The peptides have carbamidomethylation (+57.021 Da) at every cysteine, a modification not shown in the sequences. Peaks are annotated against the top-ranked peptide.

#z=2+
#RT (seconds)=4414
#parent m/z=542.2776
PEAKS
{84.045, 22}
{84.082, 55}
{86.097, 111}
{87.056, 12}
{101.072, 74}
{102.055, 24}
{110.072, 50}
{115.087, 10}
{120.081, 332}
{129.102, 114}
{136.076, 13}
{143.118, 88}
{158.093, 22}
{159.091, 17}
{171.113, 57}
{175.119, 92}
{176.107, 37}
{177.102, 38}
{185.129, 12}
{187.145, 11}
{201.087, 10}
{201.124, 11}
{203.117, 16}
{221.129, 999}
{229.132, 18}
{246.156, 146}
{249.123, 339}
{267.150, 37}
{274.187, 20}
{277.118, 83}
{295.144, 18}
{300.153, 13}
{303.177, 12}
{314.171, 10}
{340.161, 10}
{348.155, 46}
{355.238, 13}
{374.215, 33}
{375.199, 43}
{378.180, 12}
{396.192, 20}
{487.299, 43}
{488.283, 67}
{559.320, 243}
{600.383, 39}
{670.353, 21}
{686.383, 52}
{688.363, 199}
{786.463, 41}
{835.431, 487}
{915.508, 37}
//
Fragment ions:
- y1, 175.119
- y2, 246.156
- y3, 375.199
- y4, 488.283
- y5, 559.320
- y6, 688.363
- y7, 835.431
- b2, 249.123
- b3, 396.192
- y1-NH3, 158.093
- y2-NH3, 229.132
- y6-H2O, 670.353
- b3-H2O, 378.180
- a2, 221.129
- int(AL), 185.129
- int(EA), 201.087
- int(FF-CO), 267.150
- int(FE), 277.118
- int(FF), 295.144
- int(EAL), 314.171
- int(FEA), 348.155
- Imm-E-H2O, 84.045
- Imm-L/I, 86.097
- Imm-E, 102.055
- Imm-F, 120.081
Likeliest peptide: TFFEALEAR (near certain)
Modifications: none; Elemental formula: C50H74N12O15; Calculated monoisotopic mass: 1082.5397 Da; Error: +0.9 ppm; Matched intensity: 79%; Bonds covered: 7 of 8; Residues the ladder does not order: T1-F2

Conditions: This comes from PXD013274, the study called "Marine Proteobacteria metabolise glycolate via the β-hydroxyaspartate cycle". Organism(s): Paracoccus denitrificans PD1222. Conditions of this sample: strain: PD1222; material: cells; time: mid-exponential phase; extract: SDS lysate, tryptic peptides (SP3). The protease used was trypsin. The experiment used Q Exactive as its mass spectrometer.